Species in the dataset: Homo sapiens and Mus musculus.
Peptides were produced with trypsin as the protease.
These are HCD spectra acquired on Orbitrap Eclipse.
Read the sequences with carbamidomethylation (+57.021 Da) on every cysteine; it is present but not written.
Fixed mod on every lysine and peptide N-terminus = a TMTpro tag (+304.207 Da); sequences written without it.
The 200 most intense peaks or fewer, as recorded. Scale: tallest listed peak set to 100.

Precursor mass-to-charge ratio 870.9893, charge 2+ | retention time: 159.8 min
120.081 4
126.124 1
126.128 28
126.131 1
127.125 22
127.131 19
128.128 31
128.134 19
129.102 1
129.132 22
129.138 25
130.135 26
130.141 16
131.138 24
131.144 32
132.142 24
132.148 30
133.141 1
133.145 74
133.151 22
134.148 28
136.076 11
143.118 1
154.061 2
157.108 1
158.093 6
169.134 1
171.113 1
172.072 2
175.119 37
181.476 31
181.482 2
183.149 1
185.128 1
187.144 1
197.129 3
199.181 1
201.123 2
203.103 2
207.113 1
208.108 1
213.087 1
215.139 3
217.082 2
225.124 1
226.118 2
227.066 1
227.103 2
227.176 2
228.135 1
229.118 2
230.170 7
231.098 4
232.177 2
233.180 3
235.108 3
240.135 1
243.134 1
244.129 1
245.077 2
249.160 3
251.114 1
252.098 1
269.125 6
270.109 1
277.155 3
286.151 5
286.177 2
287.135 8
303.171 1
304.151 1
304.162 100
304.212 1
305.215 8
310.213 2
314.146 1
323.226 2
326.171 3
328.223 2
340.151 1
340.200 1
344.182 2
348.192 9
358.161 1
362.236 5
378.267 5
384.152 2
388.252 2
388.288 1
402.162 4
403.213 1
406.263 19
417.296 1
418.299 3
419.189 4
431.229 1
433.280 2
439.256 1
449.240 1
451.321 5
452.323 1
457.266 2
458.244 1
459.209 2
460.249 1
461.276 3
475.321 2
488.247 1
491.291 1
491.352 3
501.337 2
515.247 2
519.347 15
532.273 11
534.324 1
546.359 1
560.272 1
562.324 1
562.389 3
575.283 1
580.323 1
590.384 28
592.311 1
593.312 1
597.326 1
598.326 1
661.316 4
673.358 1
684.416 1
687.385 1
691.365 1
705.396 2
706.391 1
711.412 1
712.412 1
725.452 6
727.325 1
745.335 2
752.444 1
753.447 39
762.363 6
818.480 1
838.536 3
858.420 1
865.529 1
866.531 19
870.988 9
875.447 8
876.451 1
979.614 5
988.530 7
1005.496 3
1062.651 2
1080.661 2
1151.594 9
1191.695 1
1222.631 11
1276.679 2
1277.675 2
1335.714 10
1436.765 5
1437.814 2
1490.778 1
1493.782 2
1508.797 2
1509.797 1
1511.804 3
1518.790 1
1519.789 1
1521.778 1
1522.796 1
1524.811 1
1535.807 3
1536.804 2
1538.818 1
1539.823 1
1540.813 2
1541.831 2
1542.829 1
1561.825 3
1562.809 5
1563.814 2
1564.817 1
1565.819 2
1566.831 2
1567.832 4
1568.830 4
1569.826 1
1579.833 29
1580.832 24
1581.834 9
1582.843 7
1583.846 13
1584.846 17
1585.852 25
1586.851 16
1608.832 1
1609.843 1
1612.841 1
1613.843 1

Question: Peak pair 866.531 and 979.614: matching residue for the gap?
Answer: The peaks are 113.083 apart, matching leucine or isoleucine (L/I) with residue mass 113.084.

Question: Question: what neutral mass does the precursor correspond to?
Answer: 1739.964 Da, found by subtracting 1.00728 from the m/z and multiplying the difference by 2.

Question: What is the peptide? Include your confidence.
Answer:
1. TLAYIITELDER	near certain

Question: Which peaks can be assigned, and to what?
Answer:
reporter ion	126.124
reporter ion	126.128
reporter ion	126.131
reporter ion	127.125
reporter ion	127.131
reporter ion	128.128
reporter ion	128.134
reporter ion	129.132
reporter ion	129.138
reporter ion	130.135
reporter ion	130.141
reporter ion	131.138
reporter ion	131.144
reporter ion	132.142
reporter ion	132.148
reporter ion	133.141
reporter ion	133.145
reporter ion	133.151
reporter ion	134.148
Y immonium	136.076
y1-H2O	157.108
y1-NH3	158.093
y1	175.119
LA internal	185.128
IT-CO internal	187.144
IT-H2O internal	197.129
II-CO internal	199.181
LD-CO internal	201.123
TE-CO internal	203.103
AY-CO internal	207.113
TE-H2O internal	213.087
IT internal	215.139
DE-CO internal	217.082
EL-H2O internal	225.124
DE-H2O internal	227.066
II internal	227.176
LD internal	229.118
TE internal	231.098
AY internal	235.108
EL internal	243.134
DE internal	245.077
YI-CO internal	249.160
YI internal	277.155
y2-H2O	286.151
y2-NH3	287.135
y2	304.162
cleaved tag	305.215
IIT-H2O internal	310.213
ITE-H2O internal	326.171
IIT internal	328.223
ELD-H2O internal	340.151
ITE internal	344.182
LAY internal	348.192
ELD internal	358.161
a1	378.267
y3-NH3	402.162
b1	406.263
y3	419.189
IITE internal	457.266
TELD internal	459.209
LAYI internal	461.276
a2	491.352
b2-H2O	501.337
y4-NH3	515.247
b2	519.347
y4	532.273
a3	562.389
b3	590.384
y5	661.316
a4	725.452
y6-NH3	745.335
b4	753.447
y6	762.363
a5	838.536
y7-NH3	858.420
b5	866.531
precursor^2+	870.988
y7	875.447
y7 iso1	876.451
b6	979.614
y8	988.530
b7-H2O	1062.651
b7	1080.661
y9	1151.594
b8-H2O	1191.695
y10	1222.631
y11	1335.714
b10	1437.814

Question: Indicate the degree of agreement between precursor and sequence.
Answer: Theoretical m/z = 870.9888, thus error = +0.6 ppm.

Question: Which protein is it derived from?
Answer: V-type proton ATPase subunit D (ATP6V1D, Q9Y5K8, Homo sapiens), residues 183 to 194 (other genes whose proteins hold it: 1).